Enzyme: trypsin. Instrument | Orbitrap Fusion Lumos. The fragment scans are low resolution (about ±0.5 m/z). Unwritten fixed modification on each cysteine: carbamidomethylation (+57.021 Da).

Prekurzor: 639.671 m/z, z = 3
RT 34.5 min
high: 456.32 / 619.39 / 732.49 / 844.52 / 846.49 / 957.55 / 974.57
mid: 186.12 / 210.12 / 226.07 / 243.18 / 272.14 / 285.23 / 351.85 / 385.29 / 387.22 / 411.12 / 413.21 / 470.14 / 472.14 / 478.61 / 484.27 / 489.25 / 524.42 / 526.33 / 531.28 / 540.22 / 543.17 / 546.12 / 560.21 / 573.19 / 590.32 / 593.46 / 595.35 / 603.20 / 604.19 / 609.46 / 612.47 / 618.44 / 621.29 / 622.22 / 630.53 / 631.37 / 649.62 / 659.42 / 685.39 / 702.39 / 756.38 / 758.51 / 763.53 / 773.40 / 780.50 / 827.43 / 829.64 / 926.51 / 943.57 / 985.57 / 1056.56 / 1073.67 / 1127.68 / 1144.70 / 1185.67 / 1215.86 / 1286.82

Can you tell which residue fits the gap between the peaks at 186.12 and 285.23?
A residue mass of 99.07, that of valine (V), matches the observed gap of 99.11.

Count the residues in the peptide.
18 residues long.

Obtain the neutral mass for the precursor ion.
1915.991 Da, found by subtracting 1.00728 from the m/z and multiplying the difference by 3.

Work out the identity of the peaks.
* 272.14 = y_2
* 385.29 = y_3
* 456.32 = y_4
* 619.39 = y_5
* 732.49 = y_6
* 846.49 = y_7
* 974.57 = y_8
* 1073.67 = y_9
* 1144.70 = y_10
* 573.19 = y_10++
* 1215.86 = y_11
* 1286.82 = y_12
* 186.12 = b_2
* 285.23 = b_3
* 413.21 = b_4
* 484.27 = b_5
* 631.37 = b_6
* 702.39 = b_7
* 773.40 = b_8
* 387.22 = b_8++
* 844.52 = b_9
* 943.57 = b_10
* 472.14 = b_10++
* 1185.67 = b_12
* 593.46 = b_12++
* 957.55 = y_8-NH3
* 1127.68 = y_10-NH3
* 685.39 = b_7-NH3
* 756.38 = b_8-NH3
* 827.43 = b_9-NH3
* 926.51 = b_10-NH3

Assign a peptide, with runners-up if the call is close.
NAVQAM[+15.9949]AAAVQNLYAIPR
How sure: secure, 99%
Not ruled out: none